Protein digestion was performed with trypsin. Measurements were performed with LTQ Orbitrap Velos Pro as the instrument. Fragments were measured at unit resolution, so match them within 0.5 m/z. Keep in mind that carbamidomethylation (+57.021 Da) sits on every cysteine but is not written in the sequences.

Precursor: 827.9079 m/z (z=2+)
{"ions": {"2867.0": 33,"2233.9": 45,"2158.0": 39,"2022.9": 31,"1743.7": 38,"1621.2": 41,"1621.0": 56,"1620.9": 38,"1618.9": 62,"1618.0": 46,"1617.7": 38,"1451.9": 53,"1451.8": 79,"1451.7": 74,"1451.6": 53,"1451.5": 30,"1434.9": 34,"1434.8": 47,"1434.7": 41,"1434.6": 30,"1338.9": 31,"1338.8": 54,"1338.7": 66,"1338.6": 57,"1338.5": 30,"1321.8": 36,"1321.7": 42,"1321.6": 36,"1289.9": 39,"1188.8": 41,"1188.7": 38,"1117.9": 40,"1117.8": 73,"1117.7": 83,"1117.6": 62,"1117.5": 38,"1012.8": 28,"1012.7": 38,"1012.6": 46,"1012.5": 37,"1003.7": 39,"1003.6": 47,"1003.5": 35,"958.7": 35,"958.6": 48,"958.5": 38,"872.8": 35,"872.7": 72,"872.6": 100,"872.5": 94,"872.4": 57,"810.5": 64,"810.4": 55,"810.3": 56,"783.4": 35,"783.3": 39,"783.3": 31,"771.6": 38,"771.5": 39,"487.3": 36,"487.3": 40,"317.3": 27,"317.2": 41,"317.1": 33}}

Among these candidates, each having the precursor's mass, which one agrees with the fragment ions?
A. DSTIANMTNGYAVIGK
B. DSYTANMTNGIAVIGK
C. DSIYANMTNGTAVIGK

Candidate B, DSYTANMTNGIAVIGK. The matched b and y ions number 4 for A, 11 for B and 4 for C.

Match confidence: 99%
Marked peaks: y3+ (317.2), y5+ (487.3), y8+ (771.5), b7+ (783.3), y9+ (872.6), y10+ (1003.6), y11+ (1117.7), y12+ (1188.8), y13+ (1289.9), b13+ (1338.7), b14-NH3+ (1434.6), b14+ (1451.8)